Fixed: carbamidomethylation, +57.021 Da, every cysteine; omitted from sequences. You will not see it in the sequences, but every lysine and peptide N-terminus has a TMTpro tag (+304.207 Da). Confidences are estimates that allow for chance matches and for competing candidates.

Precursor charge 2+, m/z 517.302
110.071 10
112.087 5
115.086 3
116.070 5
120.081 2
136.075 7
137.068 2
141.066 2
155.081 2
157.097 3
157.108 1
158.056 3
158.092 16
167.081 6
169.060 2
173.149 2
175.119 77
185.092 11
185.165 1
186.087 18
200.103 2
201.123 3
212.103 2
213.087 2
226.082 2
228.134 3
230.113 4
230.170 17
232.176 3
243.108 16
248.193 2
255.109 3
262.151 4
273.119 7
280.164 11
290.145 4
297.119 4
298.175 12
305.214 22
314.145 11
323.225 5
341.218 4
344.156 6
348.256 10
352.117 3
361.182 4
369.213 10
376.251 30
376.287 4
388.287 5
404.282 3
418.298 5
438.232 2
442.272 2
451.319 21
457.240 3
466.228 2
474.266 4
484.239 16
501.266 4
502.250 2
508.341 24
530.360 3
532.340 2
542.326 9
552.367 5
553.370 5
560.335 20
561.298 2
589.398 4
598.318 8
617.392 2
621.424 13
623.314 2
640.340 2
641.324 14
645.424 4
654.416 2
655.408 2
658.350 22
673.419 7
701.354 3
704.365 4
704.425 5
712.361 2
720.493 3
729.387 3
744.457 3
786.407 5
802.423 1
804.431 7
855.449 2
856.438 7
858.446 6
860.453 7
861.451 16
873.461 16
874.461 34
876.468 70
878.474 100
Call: APSLADR, 99%
Molecular formula: C38[13C]7H77N11[15N]2O14; Calculated mass: 1032.5888 Da; Share of listed intensity explained: 36%; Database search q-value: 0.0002; Observed mass: 1032.589 Da; Order not shown by the fragments: none
Assigned peaks: y1 (175.12), y2 (290.15), y3 (361.18), y4 (474.27), y5 (561.30), y6 (658.35), b1 (376.25), b3 (560.34), b4 (673.42), b5 (744.46), y1-H2O (157.11), y1-NH3 (158.09), y2-NH3 (273.12), y3-NH3 (344.16), y4-NH3 (457.24), y6-H2O (640.34), y6-NH3 (641.32), b3-H2O (542.33), b4-H2O (655.41), a1 (348.26), a3 (532.34), a4 (645.42), int. PSL-H2O (280.16), int. PSL (298.18), int. PSLA (369.21), int. PSLAD (484.24), immonium R-NH3 (112.09), whole tag (305.21)

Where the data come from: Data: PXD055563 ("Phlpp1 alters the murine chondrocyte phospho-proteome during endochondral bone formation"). Source species: Mus musculus. Sample details: material: chondrocytes; extract: total protein (unenriched); fraction: 10. Peptides were produced with trypsin as the protease. Instrument for these spectra: Orbitrap Fusion Lumos.